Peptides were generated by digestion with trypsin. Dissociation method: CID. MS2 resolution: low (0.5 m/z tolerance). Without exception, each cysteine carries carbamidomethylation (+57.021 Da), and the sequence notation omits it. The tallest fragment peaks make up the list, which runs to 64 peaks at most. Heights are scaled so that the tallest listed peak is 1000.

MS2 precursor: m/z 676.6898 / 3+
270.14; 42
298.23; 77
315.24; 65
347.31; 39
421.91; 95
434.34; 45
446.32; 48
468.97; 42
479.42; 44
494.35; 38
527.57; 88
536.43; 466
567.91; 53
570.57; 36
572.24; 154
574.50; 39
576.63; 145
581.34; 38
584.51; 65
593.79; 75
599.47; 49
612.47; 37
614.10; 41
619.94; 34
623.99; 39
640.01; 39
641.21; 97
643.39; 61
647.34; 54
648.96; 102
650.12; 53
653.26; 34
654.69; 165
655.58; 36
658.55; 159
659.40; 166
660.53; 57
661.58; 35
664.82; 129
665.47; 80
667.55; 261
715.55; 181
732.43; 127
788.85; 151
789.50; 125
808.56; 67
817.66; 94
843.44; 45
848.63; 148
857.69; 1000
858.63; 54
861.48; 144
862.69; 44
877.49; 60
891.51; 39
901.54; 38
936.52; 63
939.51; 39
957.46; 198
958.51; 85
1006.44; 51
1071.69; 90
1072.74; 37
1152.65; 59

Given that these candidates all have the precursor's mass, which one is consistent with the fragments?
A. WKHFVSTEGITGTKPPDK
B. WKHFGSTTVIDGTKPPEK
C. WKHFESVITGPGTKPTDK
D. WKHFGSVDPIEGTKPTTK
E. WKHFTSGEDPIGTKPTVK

D fits best.

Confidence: 99%
Interpreted peaks:
| m/z | ion |
|---|---|
| 857.69 | y16²⁺ |
| 536.43 | y10²⁺ |
| 957.46 | b8 |
| 715.55 | y14²⁺ |
| 572.24 | y16³⁺ |
| 788.85 | y15²⁺ |
| 848.63 | y16-H2O²⁺ |
| 861.48 | y8 |
| 732.43 | y7 |
| 648.96 | b11²⁺ |
| 421.91 | b7²⁺ |
| 1071.69 | y10 |
| 527.57 | b9²⁺ or y10-H2O²⁺ |
| 958.51 | b8 isotope |
| 298.23 | b2-NH3 |
| 593.79 | y11²⁺ |
| 315.24 | b2 |
| 584.51 | b10²⁺ |
| 643.39 | y12²⁺ |
| 599.47 | b4 |
| 446.32 | y4 |
| 434.34 | b3-H2O |
| 843.44 | y8-H2O |
| 939.51 | b8-H2O |
| 574.50 | y5 |
| 581.34 | b4-H2O |
| 1072.74 | y10 isotope |